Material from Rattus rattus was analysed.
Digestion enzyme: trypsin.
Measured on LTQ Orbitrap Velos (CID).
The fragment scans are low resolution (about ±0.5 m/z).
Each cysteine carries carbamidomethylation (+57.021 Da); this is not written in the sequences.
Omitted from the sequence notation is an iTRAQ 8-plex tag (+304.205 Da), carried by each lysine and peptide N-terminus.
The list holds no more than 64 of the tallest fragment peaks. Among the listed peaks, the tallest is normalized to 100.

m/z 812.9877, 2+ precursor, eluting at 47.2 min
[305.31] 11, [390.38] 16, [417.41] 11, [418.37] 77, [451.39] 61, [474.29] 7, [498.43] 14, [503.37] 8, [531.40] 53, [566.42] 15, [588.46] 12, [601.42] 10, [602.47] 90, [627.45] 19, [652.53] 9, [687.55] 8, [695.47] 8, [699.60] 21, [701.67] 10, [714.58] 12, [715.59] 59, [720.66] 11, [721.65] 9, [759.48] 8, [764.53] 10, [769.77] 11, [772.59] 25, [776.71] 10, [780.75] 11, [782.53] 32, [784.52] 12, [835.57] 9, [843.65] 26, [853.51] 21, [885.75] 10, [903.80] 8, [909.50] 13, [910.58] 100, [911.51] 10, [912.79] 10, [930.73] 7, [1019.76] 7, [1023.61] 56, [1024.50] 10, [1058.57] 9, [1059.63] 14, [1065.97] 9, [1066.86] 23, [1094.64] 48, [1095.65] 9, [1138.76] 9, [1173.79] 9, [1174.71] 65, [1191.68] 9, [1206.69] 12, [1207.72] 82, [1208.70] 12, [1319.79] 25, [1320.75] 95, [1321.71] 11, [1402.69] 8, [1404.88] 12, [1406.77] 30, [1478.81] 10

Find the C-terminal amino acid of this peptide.
Lysine, written K.

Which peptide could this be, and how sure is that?
#1 ILAIGASEDK - 0.99

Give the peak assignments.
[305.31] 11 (?), [390.38] 16 (a(1)), [417.41] 11 (?), [418.37] 77 (b(1)), [451.39] 61 (y(1)), [474.29] 7 (?), [498.43] 14 (?), [503.37] 8 (a(2) or y(7)-H2O²⁺), [531.40] 53 (b(2)), [566.42] 15 (y(2)), [588.46] 12 (?), [601.42] 10 (?), [602.47] 90 (b(3)), [627.45] 19 (?), [652.53] 9 (?), [687.55] 8 (a(4)), [695.47] 8 (y(3)), [699.60] 21 (?), [701.67] 10 (?), [714.58] 12 (?), [715.59] 59 (b(4)), [720.66] 11 (?), [721.65] 9 (?), [759.48] 8 (?), [764.53] 10 (y(4)-H2O), [769.77] 11 (?), [772.59] 25 (b(5)), [776.71] 10 (?), [780.75] 11 (?), [782.53] 32 (y(4)), [784.52] 12 (?), [835.57] 9 (?), [843.65] 26 (b(6)), [853.51] 21 (y(5)), [885.75] 10 (?), [903.80] 8 (?), [909.50] 13 (?), [910.58] 100 (y(6)), [911.51] 10 (y(6) M+1), [912.79] 10 (?), [930.73] 7 (b(7)), [1019.76] 7 (?), [1023.61] 56 (y(7)), [1024.50] 10 (y(7) M+1), [1058.57] 9 (?), [1059.63] 14 (b(8)), [1065.97] 9 (?), [1066.86] 23 (?), [1094.64] 48 (y(8)), [1095.65] 9 (y(8) M+1), [1138.76] 9 (?), [1173.79] 9 (?), [1174.71] 65 (b(9)), [1191.68] 9 (?), [1206.69] 12 (?), [1207.72] 82 (y(9)), [1208.70] 12 (y(9) M+1), [1319.79] 25 (?), [1320.75] 95 (?), [1321.71] 11 (?), [1402.69] 8 (?), [1404.88] 12 (?), [1406.77] 30 (?), [1478.81] 10 (?)

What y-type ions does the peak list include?
y1, y2, y3, y4, y5, y6, y7, y8 and y9.

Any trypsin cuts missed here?
Zero missed sites.

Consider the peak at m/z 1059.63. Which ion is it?
The peak at m/z 1059.63 is b(8): the first 8 residues (ILAIGASE), charge 1+.

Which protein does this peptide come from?
Dihydrolipoyllysine-residue acetyltransferase component of pyruvate dehydrogenase complex, mitochondrial (Dlat, P08461, Rattus norvegicus), residues 572 to 581.